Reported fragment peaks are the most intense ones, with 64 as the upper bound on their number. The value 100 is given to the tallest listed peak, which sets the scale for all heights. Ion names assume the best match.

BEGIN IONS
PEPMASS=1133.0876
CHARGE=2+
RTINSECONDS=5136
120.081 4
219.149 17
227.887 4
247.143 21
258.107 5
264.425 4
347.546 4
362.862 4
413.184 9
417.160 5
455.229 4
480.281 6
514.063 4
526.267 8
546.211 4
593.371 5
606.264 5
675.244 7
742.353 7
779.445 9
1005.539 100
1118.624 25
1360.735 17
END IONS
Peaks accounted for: 480.281: y4 | 593.371: y5 +L | 779.445: y6 +W | 1005.539: y8 +PE | 1118.624: y9 +I | 247.143: b2 +VF | 219.149: a2 | 413.184: int. PEW | 417.160: int. TDEA | 526.267: int. IPEW | 120.081: imm F
Candidate sequences: {"VFITDEAEELIPEWLSFVK": "90%"}
Elemental formula: C108H161N21O32
Precursor error: -0.4 ppm
Explained intensity: 75%
Neutral mass: 2264.161 Da
Residues whose order the peaks leave open: V1-F2, I3-L10, P12-E13, S16-K19

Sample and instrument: The digesting enzyme was trypsin.